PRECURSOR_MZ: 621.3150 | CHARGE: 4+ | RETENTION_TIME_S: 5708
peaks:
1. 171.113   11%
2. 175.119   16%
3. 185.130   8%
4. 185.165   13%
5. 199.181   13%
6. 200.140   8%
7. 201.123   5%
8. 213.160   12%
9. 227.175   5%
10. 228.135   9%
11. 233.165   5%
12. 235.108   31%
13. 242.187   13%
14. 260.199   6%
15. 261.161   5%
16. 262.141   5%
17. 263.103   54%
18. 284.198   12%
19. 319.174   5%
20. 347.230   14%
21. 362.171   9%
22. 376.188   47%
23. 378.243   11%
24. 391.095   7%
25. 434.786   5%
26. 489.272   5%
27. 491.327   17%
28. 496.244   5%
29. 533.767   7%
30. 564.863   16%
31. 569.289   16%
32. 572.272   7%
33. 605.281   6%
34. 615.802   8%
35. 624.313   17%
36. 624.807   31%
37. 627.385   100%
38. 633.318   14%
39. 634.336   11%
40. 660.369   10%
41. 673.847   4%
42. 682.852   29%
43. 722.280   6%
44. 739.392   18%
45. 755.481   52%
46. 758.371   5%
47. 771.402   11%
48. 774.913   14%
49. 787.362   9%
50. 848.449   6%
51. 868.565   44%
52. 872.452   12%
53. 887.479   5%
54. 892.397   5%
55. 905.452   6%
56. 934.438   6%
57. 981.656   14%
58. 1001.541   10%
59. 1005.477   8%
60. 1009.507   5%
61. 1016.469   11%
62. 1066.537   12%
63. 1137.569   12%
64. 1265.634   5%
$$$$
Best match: LGLLDDC[+57.0215]FALVQAGHTHTADSLK 99%
Mods: carbamidomethylation on C7 | Formula: C108H172N30O35S | Monoisotopic mass: 2481.2322 Da | Precursor mass error: -0.5 ppm | Explained intensity: 34% | Backbone bonds with an ion: 15 of 22 | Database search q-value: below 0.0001 | From protein: Aminopeptidase (101743240, I3VR81) | Protein positions: 648-670 | Measured neutral mass: 2481.231 Da
Peak labels: y12-NH3 2+ at 624.807 | y13 2+ at 682.852 | y14 2+ at 739.392 | y12-H2O 2+ at 624.313 | y11 2+ at 569.289 | y15 2+ at 774.913 | y12 2+ at 633.318 | y3 at 347.230 | y2-H2O at 242.187 | b3 at 284.198 | y11 at 1137.569 | y10 at 1066.537 | y8 at 872.452 | b2 at 171.113 | y7 at 771.402 | y6 at 634.336 | b7 at 787.362 | b9 at 1005.477 | int DDC[+57.0215] at 391.095 | y10 2+ at 533.767 | y2 at 260.199 | b8 at 934.438 | y16 2+ at 848.449 | y12 at 1265.634 | y9 at 1009.507 | y13-H2O 2+ at 673.847

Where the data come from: Taxonomy: Bombyx mori. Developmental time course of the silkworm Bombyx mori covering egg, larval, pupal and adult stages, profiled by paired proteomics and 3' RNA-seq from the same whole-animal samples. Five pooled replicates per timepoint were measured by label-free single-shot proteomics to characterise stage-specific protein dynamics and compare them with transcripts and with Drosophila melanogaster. The sample: material: whole animal; time: pupa, day 3 post-pupation; stage: pupa. Proteins were digested with trypsin. Mass spectrometer Orbitrap Exploris 480, fragmentation HCD.